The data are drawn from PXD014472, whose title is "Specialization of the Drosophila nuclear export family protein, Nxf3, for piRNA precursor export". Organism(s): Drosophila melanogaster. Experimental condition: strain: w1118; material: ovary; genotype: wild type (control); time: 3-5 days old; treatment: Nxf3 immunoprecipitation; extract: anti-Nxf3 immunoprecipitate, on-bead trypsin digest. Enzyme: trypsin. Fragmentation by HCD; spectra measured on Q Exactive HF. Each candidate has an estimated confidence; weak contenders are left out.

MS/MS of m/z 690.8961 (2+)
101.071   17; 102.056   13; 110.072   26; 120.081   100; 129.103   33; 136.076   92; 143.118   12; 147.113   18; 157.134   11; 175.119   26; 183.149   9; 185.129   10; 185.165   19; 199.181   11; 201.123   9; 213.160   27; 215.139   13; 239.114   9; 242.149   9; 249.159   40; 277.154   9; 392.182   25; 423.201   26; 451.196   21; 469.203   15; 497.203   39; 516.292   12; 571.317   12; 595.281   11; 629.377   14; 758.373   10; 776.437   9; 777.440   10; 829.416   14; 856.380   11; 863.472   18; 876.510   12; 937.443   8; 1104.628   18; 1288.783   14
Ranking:
  LYDLVQEFLLK: 99%
Modifications: none; Elemental formula: C67H105N13O18; Calculated monoisotopic mass: 1379.7701 Da; Error: +5.5 ppm; Cleavages seen: 5 of 10; Order not shown by the fragments: L1-Y2, Q6-L10
Assigned peaks:
101.071: imm(Q)
102.056: imm(E)
120.081: imm(F)
129.103: y(1)-H2O
136.076: imm(Y)
147.113: y(1)
249.159: a(2)
277.154: b(2)
392.182: b(3)
777.440: y(6)
876.510: y(7)
1104.628: y(9)